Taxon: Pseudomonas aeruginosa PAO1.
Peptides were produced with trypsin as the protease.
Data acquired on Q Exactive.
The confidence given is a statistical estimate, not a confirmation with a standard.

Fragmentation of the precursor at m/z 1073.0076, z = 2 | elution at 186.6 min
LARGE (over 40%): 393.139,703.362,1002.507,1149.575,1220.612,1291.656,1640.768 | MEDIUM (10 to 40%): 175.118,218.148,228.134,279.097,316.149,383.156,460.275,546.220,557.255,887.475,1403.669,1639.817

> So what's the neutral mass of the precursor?
Take the m/z, subtract 1.00728, multiply what remains by 2, and you get 2144.001 Da.

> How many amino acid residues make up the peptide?
The peptide has 20 residues.

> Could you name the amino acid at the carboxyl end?
The residue is lysine (K).

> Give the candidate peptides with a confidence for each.
YDNLGYQAAFDAIGADLEAK
P(correct): 0.99

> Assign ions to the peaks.
703.362 (y7), 1291.656 (y13), 1149.575 (y11), 1002.507 (y10), 1220.612 (y12), 393.139 (b3), 887.475 (y9), 279.097 (b2), 228.134 (int NL), 460.275 (y4), 546.220 (b5-NH3), 218.148 (y2)

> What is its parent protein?
Leucine--tRNA ligase (leuS, Q9HX33), residues 397 to 416.

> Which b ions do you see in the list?
b2 and b3.

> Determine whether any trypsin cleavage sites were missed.
No missed cleavages.